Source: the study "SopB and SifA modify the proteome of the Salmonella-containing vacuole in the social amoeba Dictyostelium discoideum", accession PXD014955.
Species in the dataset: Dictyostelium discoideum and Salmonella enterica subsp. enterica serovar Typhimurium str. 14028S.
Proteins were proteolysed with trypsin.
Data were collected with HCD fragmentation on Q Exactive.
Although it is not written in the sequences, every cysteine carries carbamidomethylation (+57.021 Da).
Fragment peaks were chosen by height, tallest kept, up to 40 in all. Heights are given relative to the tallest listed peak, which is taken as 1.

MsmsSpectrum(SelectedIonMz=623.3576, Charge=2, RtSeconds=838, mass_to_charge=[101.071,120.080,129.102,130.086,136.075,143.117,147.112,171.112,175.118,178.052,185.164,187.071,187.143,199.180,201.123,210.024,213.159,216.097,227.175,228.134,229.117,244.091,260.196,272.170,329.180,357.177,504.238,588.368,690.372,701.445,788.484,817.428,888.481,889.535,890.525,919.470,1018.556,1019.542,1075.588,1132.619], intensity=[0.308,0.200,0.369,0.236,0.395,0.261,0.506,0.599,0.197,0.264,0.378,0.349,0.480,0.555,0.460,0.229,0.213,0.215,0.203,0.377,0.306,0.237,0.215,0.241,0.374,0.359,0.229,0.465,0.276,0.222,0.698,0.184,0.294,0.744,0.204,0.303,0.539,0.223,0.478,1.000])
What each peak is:
y1 147.112
y2 260.196
y5 588.368
y7 788.484
y8 889.535
y10 1075.588
y11 1132.619
b2 171.112
b3 228.134
b4 357.177
y1-H2O 129.102
y1-NH3 130.086
a2 143.117
a4 329.180
internal GE 187.071
internal II-CO 199.180
internal SL 201.123
internal SQ 216.097
internal II 227.175
internal GGE 244.091
imm Q 101.071
Likeliest peptide: IGGETSLSQIIK
P(correct): 99%
Other contenders: n/a
Modified residues: none
Molecular formula: C54H96N14O19
Precursor error: +2.4 ppm
Bonds covered: 8 of 11
Protein match: P-type ATPase (atp7a, Q54Q77)
Position in protein: 441-452
Protein's organism: Dictyostelium discoideum